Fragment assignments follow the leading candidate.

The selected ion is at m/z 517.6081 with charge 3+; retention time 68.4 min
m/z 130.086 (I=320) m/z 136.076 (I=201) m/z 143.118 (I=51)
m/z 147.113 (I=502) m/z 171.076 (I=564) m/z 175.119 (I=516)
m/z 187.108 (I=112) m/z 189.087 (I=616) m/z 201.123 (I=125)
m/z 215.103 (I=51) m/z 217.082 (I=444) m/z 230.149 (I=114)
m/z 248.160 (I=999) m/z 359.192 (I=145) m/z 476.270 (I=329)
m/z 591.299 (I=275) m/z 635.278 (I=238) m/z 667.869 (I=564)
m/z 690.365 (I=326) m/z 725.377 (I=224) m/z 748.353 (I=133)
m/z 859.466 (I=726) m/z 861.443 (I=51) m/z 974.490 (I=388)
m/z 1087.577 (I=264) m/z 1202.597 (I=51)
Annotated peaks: 147.113 is y1; 248.160 is y2; 476.270 is y4; 591.299 is y5; 690.365 is y6; 667.869 is y11²⁺; 725.377 is y12²⁺; 217.082 is b2; 635.278 is b5; 748.353 is b6; 861.443 is b7; 130.086 is y1-NH3; 230.149 is y2-H2O; 359.192 is y3-H2O; 189.087 is a2; 187.108 is internal VD-CO; 215.103 is internal VD
Matches:
  TDFDRLIVDVETK, 0.99
Precursor error: +2.4 ppm
Explained intensity: 65%
Bonds covered: 9 of 12
Precursor neutral mass: 1549.802 Da
Order not shown by the fragments: F3-R5, V10-E11

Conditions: Recorded for this sample: organism: Homo sapiens (ancient); material: dental calculus; extract: demineralized, SP3 protein extraction. Digestion protease: trypsin. Spectra from Q Exactive.